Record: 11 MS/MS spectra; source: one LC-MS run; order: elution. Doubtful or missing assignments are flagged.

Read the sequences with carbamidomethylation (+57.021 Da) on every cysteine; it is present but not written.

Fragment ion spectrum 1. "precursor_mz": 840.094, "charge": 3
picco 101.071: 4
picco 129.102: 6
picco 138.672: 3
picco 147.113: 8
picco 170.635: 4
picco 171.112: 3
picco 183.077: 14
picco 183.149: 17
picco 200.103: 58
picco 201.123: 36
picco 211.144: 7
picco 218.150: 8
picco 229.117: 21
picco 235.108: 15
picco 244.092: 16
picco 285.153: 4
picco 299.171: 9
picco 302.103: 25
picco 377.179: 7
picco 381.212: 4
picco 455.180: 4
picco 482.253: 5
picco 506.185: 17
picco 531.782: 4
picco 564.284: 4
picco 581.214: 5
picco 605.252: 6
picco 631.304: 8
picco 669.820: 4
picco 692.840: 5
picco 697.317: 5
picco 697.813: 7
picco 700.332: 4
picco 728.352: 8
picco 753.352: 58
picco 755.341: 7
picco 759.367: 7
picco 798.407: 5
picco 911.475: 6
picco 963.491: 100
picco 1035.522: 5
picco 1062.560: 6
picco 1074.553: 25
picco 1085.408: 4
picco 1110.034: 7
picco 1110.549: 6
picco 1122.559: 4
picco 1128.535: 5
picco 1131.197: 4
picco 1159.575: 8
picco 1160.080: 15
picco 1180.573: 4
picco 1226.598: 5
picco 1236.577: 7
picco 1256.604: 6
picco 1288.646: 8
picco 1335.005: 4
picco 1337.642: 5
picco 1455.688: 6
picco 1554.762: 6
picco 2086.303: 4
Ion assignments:
147.113	y_1
753.352	y_7
377.179	y_7²⁺
963.491	y_9
482.253	y_9²⁺
1062.560	y_10
531.782	y_10²⁺
1110.034	y_21²⁺
1159.575	y_22²⁺
200.103	b_2
299.171	b_3
1226.598	b_11
692.840	b_13²⁺
1455.688	b_14
728.352	b_14²⁺
1554.762	b_15
1035.522	b_20²⁺
129.102	y_1-H2O
183.077	b_2-NH3
171.112	internal-AV
183.149	internal-PI-CO
201.123	internal-VT
211.144	internal-PI
229.117	internal-VE
101.071	Imm-Q
1160.080	y_22²⁺+i
Putative IDs:
1. AQVEEDLREGVTGAVPIPHADEGK isolated at M+1 (probable, 90%)
PTMs: none
Bond coverage: 9 of 23
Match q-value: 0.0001
Order not shown by the fragments: A1-Q2, E4-V11, T12-G13, P16-I17, P18-A20, D21-G23

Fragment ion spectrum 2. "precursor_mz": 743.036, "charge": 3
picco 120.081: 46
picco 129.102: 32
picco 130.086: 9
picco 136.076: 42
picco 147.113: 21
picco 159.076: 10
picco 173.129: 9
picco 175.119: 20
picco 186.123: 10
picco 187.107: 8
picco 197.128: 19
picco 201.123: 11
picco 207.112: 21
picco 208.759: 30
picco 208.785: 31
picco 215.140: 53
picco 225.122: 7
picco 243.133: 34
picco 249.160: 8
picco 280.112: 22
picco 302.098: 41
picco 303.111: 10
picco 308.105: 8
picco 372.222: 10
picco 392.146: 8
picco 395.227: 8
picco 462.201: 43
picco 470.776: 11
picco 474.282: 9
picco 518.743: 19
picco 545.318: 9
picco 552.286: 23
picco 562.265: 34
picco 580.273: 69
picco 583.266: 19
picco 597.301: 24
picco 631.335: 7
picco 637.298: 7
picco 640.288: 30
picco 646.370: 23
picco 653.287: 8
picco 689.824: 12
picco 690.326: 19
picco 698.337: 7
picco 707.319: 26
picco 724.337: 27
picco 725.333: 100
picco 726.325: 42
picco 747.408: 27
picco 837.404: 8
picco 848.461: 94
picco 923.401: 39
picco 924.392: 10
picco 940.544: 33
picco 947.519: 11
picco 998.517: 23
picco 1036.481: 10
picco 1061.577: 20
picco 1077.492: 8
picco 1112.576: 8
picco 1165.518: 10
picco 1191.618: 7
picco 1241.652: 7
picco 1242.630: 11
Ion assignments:
175.119	y_1
474.282	y_3
545.318	y_4
646.370	y_5
747.408	y_6
848.461	y_7
947.519	y_8
1061.577	y_9
637.298	b_5
923.401	b_8
462.201	b_8²⁺
1036.481	b_9
518.743	b_9²⁺
1165.518	b_10
583.266	b_10²⁺
640.288	b_11²⁺
689.824	b_12²⁺
690.326	b_12²⁺+i
Putative IDs:
1. RHDEVNGDLENVTTTALWR isolated at M+1 (confident, 99%)
PTMs: none
Bond coverage: 11 of 18
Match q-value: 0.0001
Order not shown by the fragments: R1-V5, N6-D8, L17-W18

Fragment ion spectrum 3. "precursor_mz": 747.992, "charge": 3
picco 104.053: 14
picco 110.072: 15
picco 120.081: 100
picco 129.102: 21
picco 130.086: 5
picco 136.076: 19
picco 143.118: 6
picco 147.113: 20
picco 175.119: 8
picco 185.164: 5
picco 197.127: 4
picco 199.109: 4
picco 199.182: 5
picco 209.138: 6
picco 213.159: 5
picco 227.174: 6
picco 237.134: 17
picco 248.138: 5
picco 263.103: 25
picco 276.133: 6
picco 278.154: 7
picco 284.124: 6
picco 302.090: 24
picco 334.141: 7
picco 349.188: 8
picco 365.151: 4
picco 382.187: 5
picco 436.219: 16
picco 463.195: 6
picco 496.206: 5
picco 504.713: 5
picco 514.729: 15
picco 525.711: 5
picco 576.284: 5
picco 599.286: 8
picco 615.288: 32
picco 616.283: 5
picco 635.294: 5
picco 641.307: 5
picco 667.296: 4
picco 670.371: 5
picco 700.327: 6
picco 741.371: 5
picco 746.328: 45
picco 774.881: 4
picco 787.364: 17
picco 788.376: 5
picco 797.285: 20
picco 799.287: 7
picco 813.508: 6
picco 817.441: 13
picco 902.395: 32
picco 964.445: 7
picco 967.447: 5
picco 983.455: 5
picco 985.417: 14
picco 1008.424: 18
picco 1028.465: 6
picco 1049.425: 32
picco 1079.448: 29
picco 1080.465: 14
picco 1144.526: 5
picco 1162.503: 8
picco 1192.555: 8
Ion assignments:
147.113	y_1
278.154	y_2
349.188	y_3
436.219	y_4
599.286	y_5
700.327	y_6
787.364	y_7
902.395	y_8
1049.425	y_9
1162.503	y_10
237.134	b_2
615.288	b_5
746.328	b_6
1008.424	b_8
504.713	b_8²⁺
1079.448	b_9
1192.555	b_10
129.102	y_1-H2O
130.086	y_1-NH3
382.187	b_3-H2O
365.151	b_6-NH3²⁺
496.206	b_8-NH3²⁺
209.138	a_2
263.103	internal-FD
334.141	internal-FDA
104.053	Imm-M
110.072	Imm-H
120.081	Imm-F
136.076	Imm-Y
Putative IDs:
1. HVYTNMFDALM[Oxidation]DSTYSAMK isolated at M+1 (confident, 99%)
PTMs: oxidation on M11
Bond coverage: 14 of 18
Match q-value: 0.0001
Order not shown by the fragments: H1-V2, Y3-N5, F7-D8

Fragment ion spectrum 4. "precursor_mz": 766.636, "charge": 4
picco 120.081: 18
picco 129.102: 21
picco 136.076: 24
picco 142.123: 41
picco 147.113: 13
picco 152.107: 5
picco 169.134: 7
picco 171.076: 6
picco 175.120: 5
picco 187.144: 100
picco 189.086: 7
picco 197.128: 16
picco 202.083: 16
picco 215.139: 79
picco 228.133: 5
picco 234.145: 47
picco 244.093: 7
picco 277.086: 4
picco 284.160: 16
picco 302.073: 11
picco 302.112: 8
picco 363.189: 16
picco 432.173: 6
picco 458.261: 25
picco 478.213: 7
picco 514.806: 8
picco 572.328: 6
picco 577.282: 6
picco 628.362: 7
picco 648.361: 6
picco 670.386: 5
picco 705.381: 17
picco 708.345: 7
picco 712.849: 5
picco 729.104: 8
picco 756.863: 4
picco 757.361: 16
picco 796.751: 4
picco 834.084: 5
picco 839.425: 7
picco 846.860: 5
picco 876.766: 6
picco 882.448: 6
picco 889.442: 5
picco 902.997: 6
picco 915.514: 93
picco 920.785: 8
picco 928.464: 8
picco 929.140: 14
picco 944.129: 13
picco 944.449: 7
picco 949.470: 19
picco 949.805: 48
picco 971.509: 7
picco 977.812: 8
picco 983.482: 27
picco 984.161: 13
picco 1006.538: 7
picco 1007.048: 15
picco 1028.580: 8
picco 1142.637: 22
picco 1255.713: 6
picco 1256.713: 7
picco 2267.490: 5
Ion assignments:
147.113	y_1
234.145	y_2
363.189	y_3
478.213	y_4
577.282	y_5
705.381	y_6
915.514	y_8
458.261	y_8²⁺
1028.580	y_9
514.806	y_9²⁺
1142.637	y_10
1255.713	y_11
628.362	y_11²⁺
1006.538	y_18²⁺
839.425	y_22³⁺
882.448	y_23³⁺
949.470	y_25³⁺
215.139	b_2
846.860	b_15²⁺
129.102	y_1-H2O
197.128	b_2-H2O
284.160	b_3-H2O
187.144	a_2
171.076	internal-TS-H2O
189.086	internal-TS
202.083	internal-SN
228.133	internal-LN
244.093	internal-NE
277.086	internal-EM[Oxidation]
432.173	internal-TSNE
136.076	Imm-Y
949.805	y_25³⁺+i
1007.048	y_18²⁺+i
1256.713	y_11+i
Putative IDs:
1. ITSNEEM[Oxidation]EVAHSGQYLLNLPIKVDESK isolated at M+3 (probable, 90%)
PTMs: oxidation on M7
Bond coverage: 15 of 26
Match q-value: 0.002
Order not shown by the fragments: I1-T2, S3-N4, E6-V9, A10-Y15, P20-I21

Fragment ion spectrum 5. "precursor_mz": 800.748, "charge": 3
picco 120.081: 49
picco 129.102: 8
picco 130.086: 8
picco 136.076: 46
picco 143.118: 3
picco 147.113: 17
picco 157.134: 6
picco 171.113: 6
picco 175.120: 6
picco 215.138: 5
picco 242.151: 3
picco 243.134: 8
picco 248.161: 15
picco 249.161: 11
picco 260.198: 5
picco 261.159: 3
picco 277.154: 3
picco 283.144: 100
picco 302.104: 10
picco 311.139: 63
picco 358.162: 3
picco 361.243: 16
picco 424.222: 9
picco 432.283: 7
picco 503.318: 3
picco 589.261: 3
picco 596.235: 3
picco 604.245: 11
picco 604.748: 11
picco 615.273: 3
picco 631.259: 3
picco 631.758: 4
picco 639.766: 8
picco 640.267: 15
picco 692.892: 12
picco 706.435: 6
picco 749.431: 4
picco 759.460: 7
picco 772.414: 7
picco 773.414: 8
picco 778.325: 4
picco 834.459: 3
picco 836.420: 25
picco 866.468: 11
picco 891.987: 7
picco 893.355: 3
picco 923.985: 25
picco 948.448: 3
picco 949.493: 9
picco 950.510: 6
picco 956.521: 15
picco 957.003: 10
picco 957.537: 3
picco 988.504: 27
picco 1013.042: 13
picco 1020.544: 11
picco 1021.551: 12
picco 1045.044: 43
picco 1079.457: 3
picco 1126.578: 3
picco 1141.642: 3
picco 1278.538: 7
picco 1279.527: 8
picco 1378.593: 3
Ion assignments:
147.113	y_1
260.198	y_2
361.243	y_3
759.460	y_7
1141.642	y_11
692.892	y_13²⁺
749.431	y_14²⁺
866.468	y_16²⁺
923.985	y_17²⁺
988.504	y_18²⁺
1045.044	y_19²⁺
1126.578	y_20²⁺
311.139	b_2
424.222	b_3
129.102	y_1-H2O
130.086	y_1-NH3
891.987	y_17-CH4SO²⁺
1013.042	y_19-CH4SO²⁺
283.144	a_2
143.118	internal-GL-CO
171.113	internal-GL
215.138	internal-TI
243.134	internal-LE
249.161	internal-YL-CO
277.154	internal-YL
358.162	internal-LED
120.081	Imm-F
136.076	Imm-Y
Putative IDs:
1. FYLEDSM[Oxidation]ISRPGLDGEIVTIK isolated at M+1 (confident, 99%)
PTMs: oxidation on M7
Bond coverage: 12 of 20
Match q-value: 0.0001
Order not shown by the fragments: S6-M7, S9-R10, P11-D14, G15-V18

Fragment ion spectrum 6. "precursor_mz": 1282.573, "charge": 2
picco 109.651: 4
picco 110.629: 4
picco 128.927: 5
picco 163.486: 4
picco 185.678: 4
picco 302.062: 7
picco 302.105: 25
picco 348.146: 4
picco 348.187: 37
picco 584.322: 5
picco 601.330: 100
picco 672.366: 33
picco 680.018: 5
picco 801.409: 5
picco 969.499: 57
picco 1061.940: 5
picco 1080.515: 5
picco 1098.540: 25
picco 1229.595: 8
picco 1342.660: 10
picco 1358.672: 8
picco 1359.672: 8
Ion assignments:
348.187	y_4
601.330	y_7
672.366	y_8
801.409	y_9
969.499	y_11
1098.540	y_12
1342.660	y_14
Putative IDs:
1. FSSDM[Oxidation]SSSDFILMEPAEAPGVGSGK isolated at M+2 (likely, 80%)
2. FSSDMSSSDFILM[Oxidation]EPAEAPGVGSGK isolated at M+2 (unlikely, 5%)

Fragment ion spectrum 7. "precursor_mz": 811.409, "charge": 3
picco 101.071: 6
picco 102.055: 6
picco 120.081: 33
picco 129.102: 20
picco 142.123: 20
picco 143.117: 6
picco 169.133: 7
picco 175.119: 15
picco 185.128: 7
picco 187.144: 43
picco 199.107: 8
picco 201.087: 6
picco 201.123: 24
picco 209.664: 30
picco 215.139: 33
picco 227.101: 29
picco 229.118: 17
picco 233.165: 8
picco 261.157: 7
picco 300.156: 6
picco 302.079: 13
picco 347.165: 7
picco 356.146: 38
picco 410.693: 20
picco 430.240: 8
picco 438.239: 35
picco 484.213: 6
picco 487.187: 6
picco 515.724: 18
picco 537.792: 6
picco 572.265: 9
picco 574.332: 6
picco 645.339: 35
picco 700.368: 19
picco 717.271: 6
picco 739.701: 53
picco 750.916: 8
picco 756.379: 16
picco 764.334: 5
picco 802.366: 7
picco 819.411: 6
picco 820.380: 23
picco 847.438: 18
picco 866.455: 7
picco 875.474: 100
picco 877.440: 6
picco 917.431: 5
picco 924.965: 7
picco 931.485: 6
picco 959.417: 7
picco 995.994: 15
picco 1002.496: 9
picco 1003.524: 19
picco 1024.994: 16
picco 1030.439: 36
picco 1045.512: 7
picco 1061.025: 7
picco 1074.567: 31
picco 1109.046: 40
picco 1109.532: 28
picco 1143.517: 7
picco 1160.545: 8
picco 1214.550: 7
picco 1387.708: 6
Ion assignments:
175.119	y_1
347.165	y_3
574.332	y_5
875.474	y_8
438.239	y_8²⁺
1003.524	y_9
1074.567	y_10
537.792	y_10²⁺
750.916	y_14²⁺
931.485	y_17²⁺
995.994	y_18²⁺
1109.046	y_20²⁺
739.701	y_20³⁺
215.139	b_2
802.366	b_7
187.144	a_2
356.146	internal-PEE
487.187	internal-PEEM
717.271	internal-PEEMTE
101.071	Imm-Q
102.055	Imm-E
120.081	Imm-F
Putative IDs:
1. LTPEEMTELEAIAQPGFVKGDR isolated at M+1 (confident, 99%)
PTMs: none
Bond coverage: 11 of 21
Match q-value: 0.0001
Order not shown by the fragments: L1-T2, P3-E4, M6-T7, L9-I12, P15-F17, V18-K19, G20-D21

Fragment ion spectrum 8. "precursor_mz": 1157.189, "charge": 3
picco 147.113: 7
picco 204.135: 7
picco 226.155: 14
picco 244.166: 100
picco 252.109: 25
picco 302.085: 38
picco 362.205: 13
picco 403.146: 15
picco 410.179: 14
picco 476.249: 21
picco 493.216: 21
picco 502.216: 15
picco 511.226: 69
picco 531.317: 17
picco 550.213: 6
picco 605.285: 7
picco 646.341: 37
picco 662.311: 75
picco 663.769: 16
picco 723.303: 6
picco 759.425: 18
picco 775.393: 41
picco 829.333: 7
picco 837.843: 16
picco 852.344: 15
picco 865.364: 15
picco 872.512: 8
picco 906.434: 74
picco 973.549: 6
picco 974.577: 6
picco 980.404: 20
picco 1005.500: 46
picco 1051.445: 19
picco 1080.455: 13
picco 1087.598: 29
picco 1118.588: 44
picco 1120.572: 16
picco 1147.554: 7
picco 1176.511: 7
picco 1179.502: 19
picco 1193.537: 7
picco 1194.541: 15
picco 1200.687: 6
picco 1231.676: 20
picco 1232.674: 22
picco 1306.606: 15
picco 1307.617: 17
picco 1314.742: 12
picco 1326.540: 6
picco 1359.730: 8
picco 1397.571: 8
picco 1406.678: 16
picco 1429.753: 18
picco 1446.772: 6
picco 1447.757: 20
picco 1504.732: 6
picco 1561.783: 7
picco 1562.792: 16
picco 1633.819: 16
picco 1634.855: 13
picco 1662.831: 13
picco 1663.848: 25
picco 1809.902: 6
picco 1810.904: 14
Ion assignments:
147.113	y_1
244.166	y_2
531.317	y_5
646.341	y_6
759.425	y_7
872.512	y_8
973.549	y_9
1087.598	y_10
1200.687	y_11
1314.742	y_12
1429.753	y_13
252.109	b_2
410.179	b_4
511.226	b_5
723.303	b_7
852.344	b_8
980.404	b_9
1051.445	b_10
1179.502	b_11
1326.540	b_12
663.769	b_12²⁺
1397.571	b_13
837.843	b_15²⁺
226.155	y_2-H2O
493.216	b_5-H2O
829.333	b_15-NH3²⁺
Putative IDs:
1. HNSATPDEQAQM[Oxidation]ANYCGFDNLNTLIDSTVPK isolated at M+2 (confident, 98%)
PTMs: oxidation on M12
Bond coverage: 22 of 30
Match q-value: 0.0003
Order not shown by the fragments: H1-N2, S3-A4, P6-D7, N14-Y15, C16-F18, S27-V29

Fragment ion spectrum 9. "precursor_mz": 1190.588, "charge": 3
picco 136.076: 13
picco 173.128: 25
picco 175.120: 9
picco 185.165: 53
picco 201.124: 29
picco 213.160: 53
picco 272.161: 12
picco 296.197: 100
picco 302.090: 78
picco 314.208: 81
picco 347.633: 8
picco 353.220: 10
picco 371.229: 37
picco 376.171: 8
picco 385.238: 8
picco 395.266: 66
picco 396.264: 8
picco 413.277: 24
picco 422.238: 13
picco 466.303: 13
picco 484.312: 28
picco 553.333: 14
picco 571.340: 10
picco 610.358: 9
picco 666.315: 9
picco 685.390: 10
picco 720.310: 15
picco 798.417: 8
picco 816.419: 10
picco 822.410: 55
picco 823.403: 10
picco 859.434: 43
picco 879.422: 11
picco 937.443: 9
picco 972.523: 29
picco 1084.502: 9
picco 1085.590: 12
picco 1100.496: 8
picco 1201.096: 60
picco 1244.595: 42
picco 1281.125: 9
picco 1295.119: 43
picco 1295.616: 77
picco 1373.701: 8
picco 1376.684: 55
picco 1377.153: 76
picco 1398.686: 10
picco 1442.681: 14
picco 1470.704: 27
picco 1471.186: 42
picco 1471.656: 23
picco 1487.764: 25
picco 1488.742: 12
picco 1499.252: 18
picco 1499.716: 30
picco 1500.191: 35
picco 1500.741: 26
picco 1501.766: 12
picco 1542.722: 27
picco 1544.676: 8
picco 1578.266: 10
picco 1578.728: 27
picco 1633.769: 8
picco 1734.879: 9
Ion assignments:
175.120	y_1
666.315	y_5
822.410	y_7
937.443	y_8
1084.502	y_9
1398.686	y_12
1201.096	y_21²⁺
1244.595	y_22²⁺
1295.119	y_23²⁺
1376.684	y_24²⁺
1470.704	y_26²⁺
1542.722	y_28²⁺
1578.266	y_29²⁺
213.160	b_2
314.208	b_3
413.277	b_4
484.312	b_5
571.340	b_6
685.390	b_8
816.419	b_9
296.197	b_3-H2O
395.266	b_4-H2O
466.303	b_5-H2O
553.333	b_6-H2O
610.358	b_7-H2O
798.417	b_9-H2O
1442.681	b_28-H2O²⁺
185.165	a_2
173.128	internal-TV-CO
201.124	internal-TV
272.161	internal-TVA
136.076	Imm-Y
1295.616	y_23²⁺+i
Putative IDs:
1. VITVASGGMYTSPLTTDLQFSGEKFDGVEQYAR isolated at M+2 (confident, 98%)
PTMs: none
Bond coverage: 17 of 32
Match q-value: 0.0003
Order not shown by the fragments: V1-I2, P13-S21, G22-K24, G27-V28, E29-A32

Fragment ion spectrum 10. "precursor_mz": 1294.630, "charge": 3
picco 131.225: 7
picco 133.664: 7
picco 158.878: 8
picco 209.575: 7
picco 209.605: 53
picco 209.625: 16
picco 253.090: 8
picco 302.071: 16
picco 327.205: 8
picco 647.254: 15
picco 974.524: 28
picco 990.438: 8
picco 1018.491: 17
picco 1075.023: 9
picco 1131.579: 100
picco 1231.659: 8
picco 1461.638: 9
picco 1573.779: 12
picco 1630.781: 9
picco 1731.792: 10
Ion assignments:
1131.579	y_11
1573.779	y_15
1630.781	y_16
253.090	b_2
647.254	b_5
990.438	b_8
1461.638	b_14
1018.491	b_19²⁺
1075.023	b_20²⁺
Putative IDs:
1. HDEHQPFVSGNGGVVNTIFITGPDMVPAGFSPETLGR isolated at M+2 (probable, 85%)
2. other (unlikely, 15%)
PTMs: none
Bond coverage: 9 of 36
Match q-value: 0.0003
Order not shown by the fragments: H1-D2, E3-Q5, P6-V8, S9-V14, V15-F19, P23-V26, P27-R37

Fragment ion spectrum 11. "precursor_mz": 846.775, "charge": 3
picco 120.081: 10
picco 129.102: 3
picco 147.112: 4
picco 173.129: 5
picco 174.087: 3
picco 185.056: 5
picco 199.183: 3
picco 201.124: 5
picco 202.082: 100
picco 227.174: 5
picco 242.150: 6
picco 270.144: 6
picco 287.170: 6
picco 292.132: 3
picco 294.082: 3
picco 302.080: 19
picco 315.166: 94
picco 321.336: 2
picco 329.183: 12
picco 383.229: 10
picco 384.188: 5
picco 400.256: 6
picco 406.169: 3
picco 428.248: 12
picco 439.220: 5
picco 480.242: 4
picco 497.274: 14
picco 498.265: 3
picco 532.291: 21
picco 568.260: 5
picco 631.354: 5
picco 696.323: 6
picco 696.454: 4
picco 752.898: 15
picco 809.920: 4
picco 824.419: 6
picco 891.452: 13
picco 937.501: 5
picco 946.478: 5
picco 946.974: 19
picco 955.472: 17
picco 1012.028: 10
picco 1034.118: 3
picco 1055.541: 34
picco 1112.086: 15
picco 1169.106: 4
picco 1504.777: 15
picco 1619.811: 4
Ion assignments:
147.112	y_1
439.220	y_3
568.260	y_4
696.323	y_5
824.419	y_6
937.501	y_7
1504.777	y_12
752.898	y_12²⁺
809.920	y_13²⁺
891.452	y_14²⁺
955.472	y_15²⁺
1012.028	y_16²⁺
1055.541	y_17²⁺
1112.086	y_18²⁺
202.082	b_2
315.166	b_3
428.248	b_4
129.102	y_1-H2O
946.478	y_15-H2O²⁺
946.974	y_15-NH3²⁺
185.056	b_2-NH3
497.274	b_5-H2O
498.265	b_5-NH3
174.087	a_2
287.170	a_3
400.256	a_4
173.129	internal-LS-CO
199.183	internal-LL-CO
201.124	internal-LS
227.174	internal-LL
242.150	internal-IQ
329.183	internal-SIQ
406.169	internal-QYN
Putative IDs:
1. SNLLSIQYNPIDEIIKQEYEK isolated at M+1 (confident, 99%)
PTMs: none
Bond coverage: 14 of 20
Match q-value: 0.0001
Order not shown by the fragments: S1-N2, P10-I14, Y19-E20

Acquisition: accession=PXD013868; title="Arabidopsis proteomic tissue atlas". Taxon: Arabidopsis thaliana. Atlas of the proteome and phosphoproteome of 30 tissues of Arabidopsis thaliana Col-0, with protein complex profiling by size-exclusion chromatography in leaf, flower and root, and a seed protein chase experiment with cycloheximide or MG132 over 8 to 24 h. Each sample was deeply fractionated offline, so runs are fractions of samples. The sample: strain: Columbia-0; genotype: wild type. Proteins were subjected to digestion with trypsin. Instrument and fragmentation method: Q Exactive HF, HCD.